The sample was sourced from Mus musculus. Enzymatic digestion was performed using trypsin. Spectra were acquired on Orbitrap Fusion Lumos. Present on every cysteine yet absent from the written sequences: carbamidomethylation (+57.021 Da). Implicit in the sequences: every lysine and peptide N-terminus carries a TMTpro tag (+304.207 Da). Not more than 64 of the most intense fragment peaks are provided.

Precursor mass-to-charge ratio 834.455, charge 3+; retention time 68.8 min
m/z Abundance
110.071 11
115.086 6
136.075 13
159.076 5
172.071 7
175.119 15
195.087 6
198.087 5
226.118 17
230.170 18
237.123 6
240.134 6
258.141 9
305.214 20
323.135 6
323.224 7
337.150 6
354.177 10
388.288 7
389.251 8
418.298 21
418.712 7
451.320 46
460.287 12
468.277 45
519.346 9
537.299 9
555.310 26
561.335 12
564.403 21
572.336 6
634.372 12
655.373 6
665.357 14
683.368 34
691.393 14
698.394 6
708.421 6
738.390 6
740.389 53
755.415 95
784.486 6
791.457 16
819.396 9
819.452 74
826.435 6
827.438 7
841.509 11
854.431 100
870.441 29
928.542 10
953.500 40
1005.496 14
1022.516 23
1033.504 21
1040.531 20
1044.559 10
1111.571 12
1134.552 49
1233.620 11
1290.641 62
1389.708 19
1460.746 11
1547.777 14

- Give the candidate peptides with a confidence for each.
  1. ITN[+0.9840]GQPQQTTGAASGGYIK - 99%

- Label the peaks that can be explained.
  136.075 -> imm Y; 305.214 -> intact tag; 354.177 -> internal QPQ; 418.298 -> b1; 451.320 -> y1; 519.346 -> b2; 564.403 -> y2; 634.372 -> b3; 691.393 -> b4; 784.486 -> y4; 791.457 -> a5; 819.452 -> b5; 841.509 -> y5; 928.542 -> y6; 1044.559 -> b7

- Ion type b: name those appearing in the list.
  b1, b2, b3, b4, b5 and b7.

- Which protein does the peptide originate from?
  Synaptosomal-associated protein 23 (Snap23, O09044), residues 122 to 140.